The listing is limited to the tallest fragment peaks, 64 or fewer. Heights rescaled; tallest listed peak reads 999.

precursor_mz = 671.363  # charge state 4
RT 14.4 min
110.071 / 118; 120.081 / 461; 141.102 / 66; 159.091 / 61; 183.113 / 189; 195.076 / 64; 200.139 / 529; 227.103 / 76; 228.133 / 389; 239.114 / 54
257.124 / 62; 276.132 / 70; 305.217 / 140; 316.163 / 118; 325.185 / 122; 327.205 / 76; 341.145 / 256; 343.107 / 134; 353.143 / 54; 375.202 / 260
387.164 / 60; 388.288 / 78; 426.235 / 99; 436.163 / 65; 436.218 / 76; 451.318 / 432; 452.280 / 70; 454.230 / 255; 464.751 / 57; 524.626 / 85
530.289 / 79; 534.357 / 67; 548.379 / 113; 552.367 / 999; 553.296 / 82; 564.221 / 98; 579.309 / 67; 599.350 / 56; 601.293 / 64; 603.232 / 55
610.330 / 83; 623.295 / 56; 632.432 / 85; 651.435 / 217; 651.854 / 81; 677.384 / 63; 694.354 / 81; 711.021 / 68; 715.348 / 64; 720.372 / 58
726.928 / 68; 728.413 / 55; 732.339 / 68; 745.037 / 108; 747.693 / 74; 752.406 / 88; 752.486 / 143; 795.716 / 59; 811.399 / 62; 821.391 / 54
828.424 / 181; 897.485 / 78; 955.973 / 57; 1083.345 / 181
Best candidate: NLFPENLVQAC(+57.02)FQQIQTVTK(+304.21) (0.90)
Explained intensity: 59%
Neutral mass: 2681.423 Da
Peak identities:
  451.32 y(1)
  552.37 y(2)
  651.44 y(3)
  752.49 y(4)
  228.13 b(2)
  375.20 b(3)
  601.29 b(5)
  715.35 b(6)
  828.42 b(7)
  534.36 y(2)-H2O
  811.40 b(7)-NH3
  200.14 a(2)
  227.10 internal PE
  257.12 internal QQ
  276.13 internal FQ
  327.21 internal NLV
  341.15 internal PEN
  436.16 internal C(+57.02)FQ
  454.23 internal PENL
  553.30 internal PENLV
  564.22 internal C(+57.02)FQQ
  120.08 imm. F

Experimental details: The analysed material came from Homo sapiens. Conditions of this sample: run type: fraction series; material: spinal cord tissue; extract: high-pH reversed-phase peptide fraction; fraction: 06. The peptides come from proteins digested with trypsin. Acquisition details: instrument Orbitrap Astral, fragmentation HCD.